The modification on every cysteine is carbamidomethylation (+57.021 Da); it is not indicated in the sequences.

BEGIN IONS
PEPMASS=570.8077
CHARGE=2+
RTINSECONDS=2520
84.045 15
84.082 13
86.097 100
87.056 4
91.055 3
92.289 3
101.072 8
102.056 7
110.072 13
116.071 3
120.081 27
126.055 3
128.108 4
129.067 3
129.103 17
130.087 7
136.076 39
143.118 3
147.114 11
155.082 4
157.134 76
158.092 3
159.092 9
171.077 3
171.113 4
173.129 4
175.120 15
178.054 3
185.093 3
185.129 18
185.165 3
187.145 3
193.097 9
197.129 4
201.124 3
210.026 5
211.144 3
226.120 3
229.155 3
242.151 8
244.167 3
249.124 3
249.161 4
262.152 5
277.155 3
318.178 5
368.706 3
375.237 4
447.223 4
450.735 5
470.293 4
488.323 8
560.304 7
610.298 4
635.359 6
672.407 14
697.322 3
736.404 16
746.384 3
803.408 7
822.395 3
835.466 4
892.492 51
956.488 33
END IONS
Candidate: AIGYTM[+15.9949]LLSR
Probability: 99%
Modifications: oxidation on M6
Cleavages seen: 8 of 9
Protein match: Translation initiation factor IF2/IF5 domain-containing protein (FUG_LOCUS179050, A0A2H3GNT0)
Position in protein: 174-183
Species: Gibberella zeae
Measured neutral mass: 1139.601 Da
Residues the ladder does not order: A1-I2
Fragment ions: 86.097 [imm L/I]; 136.076 [imm Y]; 143.118 [internal IG-CO]; 157.134 [a2]; 158.092 [y1-NH3]; 171.113 [internal IG]; 173.129 [internal LS-CO]; 175.120 [y1]; 185.129 [b2]; 201.124 [internal LS]; 242.151 [b3]; 262.152 [y2]; 318.178 [y5++]; 368.706 [y6++]; 375.237 [y3]; 488.323 [y4]; 635.359 [y5]; 672.407 [y6-CH4SO]; 736.404 [y6]; 835.466 [y7-CH4SO]; 892.492 [y8-CH4SO]; 956.488 [y8]

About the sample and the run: Taxon: Fusarium graminearum. Experimental condition: extract: stress granule-enriched fraction. Cleavage enzyme: trypsin. Which instrument? Q Exactive.